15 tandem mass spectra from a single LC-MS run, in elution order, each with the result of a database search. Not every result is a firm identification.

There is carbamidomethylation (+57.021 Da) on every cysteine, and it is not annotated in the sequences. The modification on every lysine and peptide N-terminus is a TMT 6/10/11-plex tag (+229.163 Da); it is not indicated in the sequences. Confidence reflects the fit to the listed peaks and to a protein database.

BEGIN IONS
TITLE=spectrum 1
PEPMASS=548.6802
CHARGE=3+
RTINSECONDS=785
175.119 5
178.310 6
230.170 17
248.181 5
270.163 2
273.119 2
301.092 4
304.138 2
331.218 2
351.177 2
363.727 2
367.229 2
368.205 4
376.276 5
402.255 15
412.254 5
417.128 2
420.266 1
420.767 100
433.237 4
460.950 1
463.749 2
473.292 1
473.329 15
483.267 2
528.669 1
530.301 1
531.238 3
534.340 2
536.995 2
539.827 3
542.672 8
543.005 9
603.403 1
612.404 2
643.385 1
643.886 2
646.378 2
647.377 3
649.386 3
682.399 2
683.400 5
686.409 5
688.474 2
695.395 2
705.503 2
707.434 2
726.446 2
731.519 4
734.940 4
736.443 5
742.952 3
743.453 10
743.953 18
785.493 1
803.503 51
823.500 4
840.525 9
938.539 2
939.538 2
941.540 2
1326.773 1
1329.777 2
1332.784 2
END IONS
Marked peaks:
* 230.170 = intact tag
* 331.218 = b1
* 363.727 = y4-NH3++
* 368.205 = int. PNR
* 376.276 = y1
* 402.255 = b3++
* 412.254 = y5-NH3++
* 420.767 = y5++
* 473.292 = int. KD
* 473.329 = y2
* 542.672 = p-NH3+++
* 543.005 = p-NH3+++ iso1
* 612.404 = y3-NH3
* 688.474 = b2
* 726.446 = y4-NH3
* 785.493 = b3-H2O
* 803.503 = b3
* 823.500 = y5-NH3
* 840.525 = y5
Match: TKDPNRPK as its M+1 isotope, 0.98
PTMs: only the fixed ones
Molecular formula: C64[13C]12H130N17[15N]3O19
Residues the ladder does not order: P4-R6

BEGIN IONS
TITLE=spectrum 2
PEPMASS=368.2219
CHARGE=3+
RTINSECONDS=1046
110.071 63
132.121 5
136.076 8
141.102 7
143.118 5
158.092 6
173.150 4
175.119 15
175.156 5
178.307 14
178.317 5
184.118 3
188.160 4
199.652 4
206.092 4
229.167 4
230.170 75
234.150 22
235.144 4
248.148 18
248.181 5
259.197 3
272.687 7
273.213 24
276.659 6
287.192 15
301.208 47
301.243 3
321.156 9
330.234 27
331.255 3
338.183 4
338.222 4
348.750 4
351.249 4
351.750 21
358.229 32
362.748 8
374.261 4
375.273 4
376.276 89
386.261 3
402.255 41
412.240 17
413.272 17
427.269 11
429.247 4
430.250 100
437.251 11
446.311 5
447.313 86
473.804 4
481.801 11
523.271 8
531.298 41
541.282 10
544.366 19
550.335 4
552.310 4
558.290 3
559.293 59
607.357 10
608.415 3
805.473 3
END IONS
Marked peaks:
* 110.071 = Imm-H
* 136.076 = Imm-Y
* 158.092 = y1-NH3
* 175.119 = y1
* 230.170 = intact tag
* 248.148 = b3++
* 259.197 = a1
* 276.659 = b4++
* 287.192 = b1
* 321.156 = y2-NH3
* 330.234 = a2
* 338.183 = y2
* 358.229 = b2
* 437.251 = y3
* 550.335 = y4
* 552.310 = b4
* 607.357 = y5
Match: GAHGIVYR as its M+1 isotope, 0.90
PTMs: only the fixed ones
Molecular formula: C47[13C]4H81N14[15N]O12
Residues the ladder does not order: none

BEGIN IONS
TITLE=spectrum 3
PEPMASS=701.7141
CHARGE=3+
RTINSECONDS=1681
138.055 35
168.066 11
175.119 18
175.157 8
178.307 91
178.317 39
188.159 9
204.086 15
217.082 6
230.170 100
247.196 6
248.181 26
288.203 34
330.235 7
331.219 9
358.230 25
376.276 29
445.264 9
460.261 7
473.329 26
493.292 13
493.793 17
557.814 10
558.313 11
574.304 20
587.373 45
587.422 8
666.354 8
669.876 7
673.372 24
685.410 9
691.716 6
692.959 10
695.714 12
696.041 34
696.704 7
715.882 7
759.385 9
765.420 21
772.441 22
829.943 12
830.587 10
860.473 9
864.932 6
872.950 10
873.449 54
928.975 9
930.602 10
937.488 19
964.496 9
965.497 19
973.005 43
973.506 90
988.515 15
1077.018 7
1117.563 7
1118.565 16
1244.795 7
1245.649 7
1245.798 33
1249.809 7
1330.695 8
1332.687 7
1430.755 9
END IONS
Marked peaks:
* 230.170 = intact tag
* 330.235 = a1
* 358.230 = b1
* 376.276 = y1
* 445.264 = b2
* 493.292 = y6++
* 493.793 = y6++ iso1
* 557.814 = y7++
* 558.313 = y7++ iso1
* 574.304 = b3
* 587.373 = y3
* 673.372 = b4
* 772.441 = b5
* 872.950 = y13++
* 873.449 = y13++ iso1
* 988.515 = b7
* 1117.563 = b8
* 1118.565 = b8 iso1
* 1330.695 = y9
Match: QSEVVSEEQNRPNK as its M+1 isotope, 0.99
PTMs: only the fixed ones
Molecular formula: C82[13C]8H150N24[15N]2O31
Residues the ladder does not order: S6-E7, Q9-R11, P12-N13

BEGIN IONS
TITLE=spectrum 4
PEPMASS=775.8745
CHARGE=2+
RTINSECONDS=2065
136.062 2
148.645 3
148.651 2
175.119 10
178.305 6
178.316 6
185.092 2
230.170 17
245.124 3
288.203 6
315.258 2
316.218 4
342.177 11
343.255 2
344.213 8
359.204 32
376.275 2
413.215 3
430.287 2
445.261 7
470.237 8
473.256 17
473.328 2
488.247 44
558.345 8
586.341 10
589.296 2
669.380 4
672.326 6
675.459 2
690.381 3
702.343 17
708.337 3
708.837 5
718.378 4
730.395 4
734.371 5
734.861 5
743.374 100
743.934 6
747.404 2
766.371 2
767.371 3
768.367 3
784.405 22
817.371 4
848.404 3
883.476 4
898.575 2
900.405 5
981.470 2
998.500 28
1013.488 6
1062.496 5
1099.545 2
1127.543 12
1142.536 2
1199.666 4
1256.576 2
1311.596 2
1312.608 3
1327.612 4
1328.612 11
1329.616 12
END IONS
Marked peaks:
* 175.119 = y1
* 230.170 = intact tag
* 245.124 = y2-NH3
* 316.218 = a1
* 342.177 = y3-NH3
* 344.213 = b1
* 359.204 = y3
* 445.261 = a2
* 470.237 = y4-H2O
* 473.256 = b2
* 488.247 = y4
* 558.345 = a3
* 586.341 = b3
* 669.380 = b4-CH4SO
* 702.343 = y6
* 743.374 = p-CH4SO++
* 766.371 = p-H2O++
* 784.405 = b5-CH4SO
* 817.371 = y7
* 848.404 = b5
* 883.476 = b6-CH4SO
* 900.405 = y8-CH4SO
* 998.500 = b7-CH4SO
* 1013.488 = y9-CH4SO
* 1062.496 = b7
* 1127.543 = b8-CH4SO
* 1142.536 = y10-CH4SO
Match: NELM[Oxidation]DVDEPSR as its M+1 isotope, 0.99
PTMs: oxidation on M4
Molecular formula: C60[13C]4H105N16[15N]O25S
Residues the ladder does not order: V6-D7, P9-S10

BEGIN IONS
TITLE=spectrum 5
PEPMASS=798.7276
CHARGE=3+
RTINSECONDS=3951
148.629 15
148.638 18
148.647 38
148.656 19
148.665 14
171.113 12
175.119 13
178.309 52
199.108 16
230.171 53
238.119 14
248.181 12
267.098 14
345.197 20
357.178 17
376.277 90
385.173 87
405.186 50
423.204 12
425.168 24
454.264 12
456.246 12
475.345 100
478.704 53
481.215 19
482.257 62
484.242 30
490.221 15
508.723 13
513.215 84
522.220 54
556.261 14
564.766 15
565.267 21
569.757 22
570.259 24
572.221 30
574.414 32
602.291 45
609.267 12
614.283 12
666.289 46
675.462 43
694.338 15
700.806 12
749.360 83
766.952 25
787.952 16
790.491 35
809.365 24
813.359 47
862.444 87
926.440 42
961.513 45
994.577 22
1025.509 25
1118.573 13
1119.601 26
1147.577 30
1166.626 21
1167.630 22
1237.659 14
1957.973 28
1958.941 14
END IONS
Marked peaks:
* 230.171 = intact tag
* 345.197 = b1
* 357.178 = int. LAGD
* 376.277 = y1
* 405.186 = b5++
* 454.264 = a2
* 475.345 = y2
* 478.704 = b6++
* 482.257 = b2
* 513.215 = b7-H2O++
* 522.220 = b7++
* 569.757 = b8-H2O++
* 570.259 = b8-H2O++ iso1
* 574.414 = y3
* 614.283 = b9++
* 675.462 = y4
* 694.338 = b4
* 790.491 = y5
* 809.365 = b5
* 994.577 = y7
* 1166.626 = y9
* 1167.630 = y9 iso1
* 1237.659 = y10
Match: DHPDDM[Oxidation]SLAGDGFDTVVK as its M+1 isotope, 0.99
PTMs: oxidation on M6
Molecular formula: C97[13C]8H163N23[15N]2O36S
Residues the ladder does not order: P3-D4, G10-D11, G12-F13

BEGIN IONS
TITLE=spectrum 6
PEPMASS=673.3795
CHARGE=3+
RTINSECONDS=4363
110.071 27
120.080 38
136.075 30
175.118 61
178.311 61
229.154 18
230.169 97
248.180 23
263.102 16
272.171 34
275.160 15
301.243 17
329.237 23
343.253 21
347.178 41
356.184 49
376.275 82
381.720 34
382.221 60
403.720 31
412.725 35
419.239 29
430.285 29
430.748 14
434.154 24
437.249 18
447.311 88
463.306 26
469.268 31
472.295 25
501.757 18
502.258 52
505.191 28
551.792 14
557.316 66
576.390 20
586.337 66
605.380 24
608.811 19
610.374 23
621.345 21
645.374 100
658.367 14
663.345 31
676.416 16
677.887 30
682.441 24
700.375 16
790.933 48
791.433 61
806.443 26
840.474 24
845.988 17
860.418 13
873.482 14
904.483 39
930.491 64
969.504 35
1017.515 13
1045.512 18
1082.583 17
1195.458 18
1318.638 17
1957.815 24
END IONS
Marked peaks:
* 136.075 = Imm-Y
* 175.118 = y1
* 230.169 = intact tag
* 301.243 = a1
* 329.237 = b1
* 419.239 = y3-H2O
* 437.249 = y3
* 557.316 = b8++
* 621.345 = b9++
* 663.345 = y5
* 677.887 = b10++
* 682.441 = b4-NH3
* 790.933 = b12++
* 791.433 = b12++ iso1
* 840.474 = b13++
* 904.483 = y7
* 1318.638 = y11
Match: VLTRPMADQLPEVYR as its M+1 isotope, 0.99
PTMs: only the fixed ones
Molecular formula: C87[13C]4H150N23[15N]O25S
Residues the ladder does not order: L2-R4, P5-D8, P11-E12

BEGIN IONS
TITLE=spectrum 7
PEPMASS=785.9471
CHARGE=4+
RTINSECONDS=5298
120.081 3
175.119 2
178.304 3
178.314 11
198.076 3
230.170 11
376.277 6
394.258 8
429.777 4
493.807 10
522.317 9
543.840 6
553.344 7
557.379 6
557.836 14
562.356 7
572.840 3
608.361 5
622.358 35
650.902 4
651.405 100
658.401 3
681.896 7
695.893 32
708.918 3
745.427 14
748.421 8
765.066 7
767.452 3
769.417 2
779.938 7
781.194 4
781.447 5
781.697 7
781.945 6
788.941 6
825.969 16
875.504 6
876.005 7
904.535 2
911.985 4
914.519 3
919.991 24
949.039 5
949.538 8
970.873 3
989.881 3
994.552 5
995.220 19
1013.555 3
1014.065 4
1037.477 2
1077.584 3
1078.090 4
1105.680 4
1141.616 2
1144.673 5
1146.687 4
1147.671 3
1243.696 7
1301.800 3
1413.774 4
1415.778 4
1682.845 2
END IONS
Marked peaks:
* 120.081 = Imm-F
* 230.170 = intact tag
* 376.277 = y1
* 394.258 = b3++
* 429.777 = b4++
* 493.807 = b5++
* 522.317 = b6++
* 553.344 = y5++
* 557.836 = b7++
* 562.356 = y2
* 622.358 = b8++
* 651.405 = y7++
* 695.893 = b9++
* 708.918 = y8++
* 745.427 = b10++
* 748.421 = y4
* 779.938 = b11-H2O++
* 781.194 = p-H2O++++
* 781.447 = p-NH3++++
* 781.697 = p-NH3++++ iso1
* 781.945 = p-NH3++++ iso2
* 788.941 = b11++
* 825.969 = y10++
* 875.504 = y11++
* 876.005 = y11++ iso1
* 919.991 = b13++
* 949.039 = y12++
* 949.538 = y12++ iso1
* 1013.555 = y13++
* 1014.065 = y13++ iso1
* 1077.584 = y15++
* 1078.090 = y15++ iso1
* 1105.680 = y5
* 1141.616 = y16++
* 1301.800 = y7
Match: KAEAQGAEFVSFDPVKGEWK as its M+1 isotope, 0.99
PTMs: only the fixed ones
Molecular formula: C134[13C]16H231N29[15N]4O39
Residues the ladder does not order: K1-E3, P14-V15, G17-E18

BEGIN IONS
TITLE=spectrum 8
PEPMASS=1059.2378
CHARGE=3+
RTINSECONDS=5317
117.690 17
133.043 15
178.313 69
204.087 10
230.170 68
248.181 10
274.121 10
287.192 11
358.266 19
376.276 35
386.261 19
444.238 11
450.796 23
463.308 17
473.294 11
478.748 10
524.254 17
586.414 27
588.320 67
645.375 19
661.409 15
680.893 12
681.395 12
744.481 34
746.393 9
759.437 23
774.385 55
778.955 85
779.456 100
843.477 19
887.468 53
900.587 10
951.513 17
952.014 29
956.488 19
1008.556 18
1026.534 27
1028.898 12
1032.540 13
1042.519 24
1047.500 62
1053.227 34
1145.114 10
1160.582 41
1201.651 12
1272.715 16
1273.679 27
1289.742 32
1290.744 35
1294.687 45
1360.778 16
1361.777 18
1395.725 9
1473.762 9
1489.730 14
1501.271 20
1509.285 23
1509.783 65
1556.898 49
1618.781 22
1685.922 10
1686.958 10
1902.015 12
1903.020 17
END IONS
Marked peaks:
* 133.043 = Imm-C(cam)
* 230.170 = intact tag
* 274.121 = int. LC
* 287.192 = b1
* 358.266 = a2
* 376.276 = y1
* 386.261 = b2
* 450.796 = y6++
* 463.308 = y2
* 473.294 = b3
* 588.320 = b4
* 645.375 = y9++
* 680.893 = y10++
* 681.395 = y10++ iso1
* 744.481 = y5
* 746.393 = a6
* 774.385 = b6
* 778.955 = y12++
* 779.456 = y12++ iso1
* 843.477 = y13++
* 887.468 = b7
* 900.587 = y6
* 951.513 = y15++
* 952.014 = y15++ iso1
* 1047.500 = b8
* 1053.227 = p-NH3+++
* 1160.582 = b9
* 1272.715 = y9-NH3
* 1289.742 = y9
* 1290.744 = y9 iso1
* 1360.778 = y10
* 1361.777 = y10 iso1
* 1489.730 = b12
* 1556.898 = y12
* 1618.781 = b13
* 1902.015 = y15
* 1903.020 = y15 iso1
Match: GVSDGELCIISEEPVAPYERPALSK as its M+1 isotope, 0.99
PTMs: only the fixed ones
Molecular formula: C134[13C]8H230N32[15N]2O45S
Residues the ladder does not order: G5-E6, S11-E12, P14-V15, P17-E19, P21-L23

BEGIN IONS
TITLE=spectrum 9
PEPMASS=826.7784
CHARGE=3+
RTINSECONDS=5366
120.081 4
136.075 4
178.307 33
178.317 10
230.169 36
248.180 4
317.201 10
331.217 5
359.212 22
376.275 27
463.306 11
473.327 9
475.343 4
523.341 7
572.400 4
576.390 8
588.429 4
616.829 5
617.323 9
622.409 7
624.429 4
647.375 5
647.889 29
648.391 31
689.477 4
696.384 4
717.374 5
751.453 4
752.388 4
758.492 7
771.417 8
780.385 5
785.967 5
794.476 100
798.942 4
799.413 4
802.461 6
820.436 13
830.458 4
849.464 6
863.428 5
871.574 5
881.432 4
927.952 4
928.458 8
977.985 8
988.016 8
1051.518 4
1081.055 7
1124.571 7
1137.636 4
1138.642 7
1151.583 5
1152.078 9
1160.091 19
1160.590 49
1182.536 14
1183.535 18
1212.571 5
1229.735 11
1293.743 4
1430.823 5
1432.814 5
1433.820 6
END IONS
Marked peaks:
* 120.081 = Imm-F
* 136.075 = Imm-Y
* 230.169 = intact tag
* 317.201 = b1
* 376.275 = y1
* 523.341 = y2
* 617.323 = b3
* 622.409 = y3
* 647.889 = y7++
* 648.391 = y7++ iso1
* 751.453 = y4
* 752.388 = a4
* 780.385 = b4
* 820.436 = p-NH3+++
* 863.428 = b10++
* 881.432 = b5
* 927.952 = b11++
* 928.458 = b11++ iso1
* 1182.536 = b7
* 1183.535 = b7 iso1
Match: SWNYTWDGKEEVFK as its M+2 isotope, 0.99
PTMs: only the fixed ones
Molecular formula: C108[13C]12H173N22[15N]3O31
Residues the ladder does not order: W2-N3, W6-D7, G8-E10

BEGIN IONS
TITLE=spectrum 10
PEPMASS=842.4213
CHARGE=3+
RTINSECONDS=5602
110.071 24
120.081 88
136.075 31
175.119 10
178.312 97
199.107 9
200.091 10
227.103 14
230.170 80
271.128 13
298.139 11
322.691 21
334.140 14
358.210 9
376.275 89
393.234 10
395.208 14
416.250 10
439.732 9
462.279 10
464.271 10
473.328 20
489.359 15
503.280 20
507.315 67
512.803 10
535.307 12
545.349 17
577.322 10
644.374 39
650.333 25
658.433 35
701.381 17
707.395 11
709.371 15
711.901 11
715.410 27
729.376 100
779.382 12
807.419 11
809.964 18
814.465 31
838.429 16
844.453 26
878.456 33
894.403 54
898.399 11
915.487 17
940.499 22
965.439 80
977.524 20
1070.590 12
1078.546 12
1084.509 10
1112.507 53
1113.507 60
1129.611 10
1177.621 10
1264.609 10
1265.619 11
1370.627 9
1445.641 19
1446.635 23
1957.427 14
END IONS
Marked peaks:
* 120.081 = Imm-F
* 136.075 = Imm-Y
* 175.119 = y1
* 230.170 = intact tag
* 807.419 = b7
* 878.456 = b8
* 898.399 = y8-CH4SO
* 977.524 = b9
* 1370.627 = y13-CH4SO
Match: TAGGFSGAVISGLSQGSGEYFM[Oxidation]R as its M+1 isotope, 0.60; alternatively something else, 0.40

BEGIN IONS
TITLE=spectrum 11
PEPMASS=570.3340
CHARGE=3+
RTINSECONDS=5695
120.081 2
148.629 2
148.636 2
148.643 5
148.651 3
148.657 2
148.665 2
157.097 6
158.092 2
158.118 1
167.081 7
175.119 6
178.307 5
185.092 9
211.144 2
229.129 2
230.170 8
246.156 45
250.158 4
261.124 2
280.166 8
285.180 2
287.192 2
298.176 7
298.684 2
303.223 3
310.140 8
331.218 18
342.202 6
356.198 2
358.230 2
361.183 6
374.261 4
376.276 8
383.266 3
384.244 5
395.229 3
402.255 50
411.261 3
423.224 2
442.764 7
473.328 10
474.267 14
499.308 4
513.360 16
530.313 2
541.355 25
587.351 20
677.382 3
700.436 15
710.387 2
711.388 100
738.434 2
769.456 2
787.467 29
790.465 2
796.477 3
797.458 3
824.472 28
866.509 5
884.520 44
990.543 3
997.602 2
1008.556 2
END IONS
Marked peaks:
* 157.097 = int. PS-CO
* 158.092 = y1-NH3
* 167.081 = int. PS-H2O
* 175.119 = y1
* 185.092 = int. PS
* 211.144 = int. LP
* 229.129 = y2-NH3
* 230.170 = intact tag
* 246.156 = y2
* 280.166 = int. LPS-H2O
* 298.176 = int. LPS
* 303.223 = a1
* 310.140 = int. PPD
* 331.218 = b1
* 342.202 = int. LLD
* 361.183 = y3
* 374.261 = a2
* 384.244 = b2-H2O
* 402.255 = b2
* 411.261 = int. LPSL
* 423.224 = int. PPDL
* 442.764 = y8++
* 474.267 = y4
* 499.308 = b3
* 587.351 = y5
* 700.436 = y6
* 711.388 = b5
* 769.456 = y7-H2O
* 787.467 = y7
* 796.477 = a6
* 824.472 = b6
* 866.509 = y8-H2O
* 884.520 = y8
* 990.543 = b8-H2O
* 997.602 = y9
* 1008.556 = b8
Match: TAPPDLPSLLLDAR as its M+1 isotope, 0.99
PTMs: only the fixed ones
Molecular formula: C74[13C]4H131N18[15N]O23
Residues the ladder does not order: P4-D5

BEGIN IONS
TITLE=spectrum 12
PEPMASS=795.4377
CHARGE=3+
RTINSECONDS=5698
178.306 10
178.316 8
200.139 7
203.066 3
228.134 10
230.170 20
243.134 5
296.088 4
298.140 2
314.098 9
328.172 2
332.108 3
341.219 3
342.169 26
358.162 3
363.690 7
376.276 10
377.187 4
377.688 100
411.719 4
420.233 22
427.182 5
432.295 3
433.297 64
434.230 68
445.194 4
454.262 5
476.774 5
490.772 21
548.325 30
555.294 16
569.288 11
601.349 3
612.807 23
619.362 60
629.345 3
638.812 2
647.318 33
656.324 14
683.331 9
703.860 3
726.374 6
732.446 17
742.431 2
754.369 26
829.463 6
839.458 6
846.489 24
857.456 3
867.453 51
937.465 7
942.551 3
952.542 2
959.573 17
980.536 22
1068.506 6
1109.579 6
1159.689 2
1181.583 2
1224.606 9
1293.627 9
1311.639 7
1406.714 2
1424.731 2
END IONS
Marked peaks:
* 200.139 = int. IN-CO
* 203.066 = int. DS
* 228.134 = int. IN
* 230.170 = intact tag
* 243.134 = int. IE
* 314.098 = int. EDS-H2O
* 332.108 = int. EDS
* 341.219 = int. IIN
* 342.169 = b4++
* 358.162 = int. IED
* 376.276 = y1
* 377.688 = b5++
* 433.297 = y2
* 434.230 = b6++
* 445.194 = int. IEDS
* 454.262 = b2
* 490.772 = b7++
* 548.325 = y3
* 555.294 = b8++
* 569.288 = b3
* 601.349 = y4-H2O
* 612.807 = b9++
* 619.362 = y4
* 629.345 = y10-NH3++
* 647.318 = b10-H2O++
* 656.324 = b10++
* 683.331 = b4
* 703.860 = b11-H2O++
* 726.374 = a5
* 732.446 = y5
* 754.369 = b5
* 829.463 = y6-NH3
* 839.458 = a6
* 846.489 = y6
* 867.453 = b6
* 942.551 = y7-NH3
* 952.542 = a7
* 959.573 = y7
* 980.536 = b7
* 1109.579 = b8
* 1159.689 = y9
* 1224.606 = b9
* 1293.627 = b10-H2O
* 1311.639 = b10
* 1406.714 = b11-H2O
* 1424.731 = b11
Match: SHDNALIEDSIINIADGK as its M+1 isotope, 0.99
PTMs: only the fixed ones
Molecular formula: C97[13C]8H173N25[15N]2O35
Residues the ladder does not order: S1-H2

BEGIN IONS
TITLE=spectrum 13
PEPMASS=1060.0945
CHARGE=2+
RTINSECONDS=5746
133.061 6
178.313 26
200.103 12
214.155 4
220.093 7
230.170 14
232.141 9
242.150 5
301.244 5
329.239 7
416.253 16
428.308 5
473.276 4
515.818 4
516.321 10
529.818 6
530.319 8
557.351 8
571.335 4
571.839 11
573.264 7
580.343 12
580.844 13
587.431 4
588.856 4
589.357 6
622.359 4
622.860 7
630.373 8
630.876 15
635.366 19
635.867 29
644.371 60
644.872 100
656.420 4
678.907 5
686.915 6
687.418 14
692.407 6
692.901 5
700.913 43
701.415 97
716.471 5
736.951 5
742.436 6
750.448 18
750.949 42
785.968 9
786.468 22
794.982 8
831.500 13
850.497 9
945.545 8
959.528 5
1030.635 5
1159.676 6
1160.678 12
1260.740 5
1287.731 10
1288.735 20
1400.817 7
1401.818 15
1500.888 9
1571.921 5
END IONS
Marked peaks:
* 133.061 = y1
* 220.093 = y2
* 230.170 = intact tag
* 587.431 = b1
* 635.366 = b7-H2O++
* 635.867 = b7-H2O++ iso1
* 644.371 = b7++
* 644.872 = b7++ iso1
* 692.407 = b8-NH3++
* 700.913 = b8++
* 701.415 = b8++ iso1
* 716.471 = b2
* 750.448 = b9++
* 750.949 = b9++ iso1
* 785.968 = b10++
* 786.468 = b10++ iso1
* 831.500 = b3
* 945.545 = b4
* 959.528 = y9
* 1159.676 = b6
* 1160.678 = b6 iso1
* 1287.731 = b7
* 1288.735 = b7 iso1
* 1400.817 = b8
* 1401.818 = b8 iso1
Match: KEDNLTQLVAQLSSN as its M+1 isotope, 0.95
PTMs: only the fixed ones
Molecular formula: C85[13C]8H158N22[15N]2O31
Residues the ladder does not order: L5-T6, Q11-S13

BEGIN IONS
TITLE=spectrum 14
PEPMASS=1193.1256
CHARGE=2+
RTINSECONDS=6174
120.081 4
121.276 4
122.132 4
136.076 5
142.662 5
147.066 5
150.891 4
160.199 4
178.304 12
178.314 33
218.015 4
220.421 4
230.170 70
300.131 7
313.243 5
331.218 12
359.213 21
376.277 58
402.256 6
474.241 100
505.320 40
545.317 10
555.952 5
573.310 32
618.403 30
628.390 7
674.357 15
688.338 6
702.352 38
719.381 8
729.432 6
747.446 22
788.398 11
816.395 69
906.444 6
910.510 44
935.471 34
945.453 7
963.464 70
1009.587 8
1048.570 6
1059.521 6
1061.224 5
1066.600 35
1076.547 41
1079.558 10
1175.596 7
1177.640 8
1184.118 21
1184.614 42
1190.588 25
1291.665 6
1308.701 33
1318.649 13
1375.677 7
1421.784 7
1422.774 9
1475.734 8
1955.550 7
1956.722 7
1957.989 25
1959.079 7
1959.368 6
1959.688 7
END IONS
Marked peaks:
* 120.081 = Imm-F
* 136.076 = Imm-Y
* 230.170 = intact tag
* 300.131 = int. NQG
* 331.218 = a1
* 359.213 = b1
* 376.277 = y1
* 474.241 = b2
* 505.320 = y2
* 545.317 = a3
* 573.310 = b3
* 618.403 = y3
* 674.357 = a4
* 702.352 = b4
* 729.432 = y4-H2O
* 747.446 = y4
* 788.398 = a5
* 816.395 = b5
* 910.510 = y5
* 935.471 = a6
* 945.453 = b6-H2O
* 963.464 = b6
* 1009.587 = y6
* 1059.521 = b7-NH3
* 1066.600 = y7
* 1076.547 = b7
* 1177.640 = y8-NH3
* 1184.118 = p-NH3++
* 1184.614 = p-NH3++ iso1
* 1190.588 = b8
* 1291.665 = y9-NH3
* 1308.701 = y9
* 1318.649 = b9
* 1375.677 = b10
* 1421.784 = y10
Match: EDVENFINQGVYEIEK as its M+1 isotope, 0.99
PTMs: only the fixed ones
Molecular formula: C101[13C]8H168N22[15N]2O35
Residues the ladder does not order: none

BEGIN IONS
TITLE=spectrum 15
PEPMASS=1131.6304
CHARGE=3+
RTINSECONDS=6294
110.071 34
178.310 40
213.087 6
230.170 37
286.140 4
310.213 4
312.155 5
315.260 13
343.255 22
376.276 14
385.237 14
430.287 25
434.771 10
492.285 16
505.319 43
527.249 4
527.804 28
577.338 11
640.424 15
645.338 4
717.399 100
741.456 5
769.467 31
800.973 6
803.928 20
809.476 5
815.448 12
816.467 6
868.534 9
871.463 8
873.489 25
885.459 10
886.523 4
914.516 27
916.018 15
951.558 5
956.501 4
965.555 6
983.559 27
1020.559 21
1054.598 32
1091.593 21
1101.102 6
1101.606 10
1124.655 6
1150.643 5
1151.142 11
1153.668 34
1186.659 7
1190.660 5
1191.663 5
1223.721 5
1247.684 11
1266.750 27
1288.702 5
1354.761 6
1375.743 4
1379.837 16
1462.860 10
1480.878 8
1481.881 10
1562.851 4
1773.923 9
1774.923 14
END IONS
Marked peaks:
* 110.071 = Imm-H
* 213.087 = int. PD
* 230.170 = intact tag
* 286.140 = int. VDA
* 312.155 = int. PDV
* 315.260 = a1
* 343.255 = b1
* 376.276 = y1
* 430.287 = b2
* 505.319 = y2
* 527.249 = int. PDVSQ
* 640.424 = b4
* 717.399 = y4
* 769.467 = b5
* 809.476 = b13++
* 816.467 = y5
* 868.534 = b6
* 873.489 = y6
* 965.555 = b7-H2O
* 983.559 = b7
* 1020.559 = y7
* 1054.598 = b8
* 1091.593 = y8
* 1101.102 = b19++
* 1101.606 = b19++ iso1
* 1150.643 = b20++
* 1151.142 = b20++ iso1
* 1153.668 = b9
* 1190.660 = y9
* 1191.663 = y9 iso1
* 1247.684 = y10
* 1266.750 = b10
* 1375.743 = y11
* 1379.837 = b11
* 1462.860 = b12-H2O
* 1480.878 = b12
* 1481.881 = b12 iso1
* 1773.923 = y15
* 1774.923 = y15 iso1
Match: ISPIEVDAVLLTHPDVSQGVAFGVPDEK as its M+2 isotope, 0.99
PTMs: only the fixed ones
Molecular formula: C148[13C]8H250N34[15N]2O47
Residues the ladder does not order: P3-I4, P14-S17, P25-D26

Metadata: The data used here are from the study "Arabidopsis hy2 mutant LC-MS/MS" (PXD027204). Sample source (organism): Arabidopsis thaliana. The study asks how the phytochromobilin synthase gene HY2 takes part in the salt stress response of Arabidopsis. Seedlings of wild type (Col-4) and the hy2 mutant were treated with 200 mM NaCl or water (mock) for 5 h. Proteins were compared by TMT6-labelled quantitative proteomics with peptide pre-fractionation. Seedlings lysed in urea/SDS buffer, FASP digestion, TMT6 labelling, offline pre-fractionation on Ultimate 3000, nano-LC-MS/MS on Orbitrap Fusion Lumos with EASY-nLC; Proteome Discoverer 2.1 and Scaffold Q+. The peptides result from digestion with trypsin. Mass spectrometer: Orbitrap Fusion Lumos. Fragmentation method: HCD.